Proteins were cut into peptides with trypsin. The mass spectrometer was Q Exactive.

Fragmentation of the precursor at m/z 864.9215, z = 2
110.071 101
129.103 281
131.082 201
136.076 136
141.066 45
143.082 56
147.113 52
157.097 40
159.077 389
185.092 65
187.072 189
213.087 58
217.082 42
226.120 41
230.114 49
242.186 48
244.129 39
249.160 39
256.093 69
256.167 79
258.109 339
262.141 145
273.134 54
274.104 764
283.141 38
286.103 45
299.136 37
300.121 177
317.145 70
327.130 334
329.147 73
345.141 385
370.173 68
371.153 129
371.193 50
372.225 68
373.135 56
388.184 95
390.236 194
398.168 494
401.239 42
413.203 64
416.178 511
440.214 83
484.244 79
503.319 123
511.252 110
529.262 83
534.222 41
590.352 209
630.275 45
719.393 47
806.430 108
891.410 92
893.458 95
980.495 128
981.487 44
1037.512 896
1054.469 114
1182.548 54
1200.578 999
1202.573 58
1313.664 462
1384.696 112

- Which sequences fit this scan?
  SADAALYGSSSESLKDK, probability 0.99

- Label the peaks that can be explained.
  y1-H2O (129.103) | a2 (131.082) | Imm-Y (136.076) | b2-H2O (141.066) | internal AA (143.082) | y1 (147.113) | b2 (159.077) | internal AD (187.072) | internal SE (217.082) | internal LK (242.186) | y2-H2O (244.129) | b3-H2O (256.093) | internal AAL (256.167) | internal ADA (258.109) | y2 (262.141) | b3 (274.104) | a4 (317.145) | b4-H2O (327.130) | internal ADAA (329.147) | b4 (345.141) | internal DAAL (371.193) | y3-H2O (372.225) | a5 (388.184) | y3 (390.236) | b5-H2O (398.168) | b5 (416.178) | y4 (503.319) | b6-H2O (511.252) | b6 (529.262) | y5 (590.352) | y6 (719.393) | y7 (806.430) | y8 (893.458) | y9 (980.495) | y10 (1037.512) | y11 (1200.578) | y12 (1313.664) | y13 (1384.696)

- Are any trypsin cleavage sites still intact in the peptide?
  The count is 1, after K15.

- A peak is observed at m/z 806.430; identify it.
  You are looking at y7 at m/z 806.430, which corresponds to the last 7 residues (SESLKDK), charge 1+.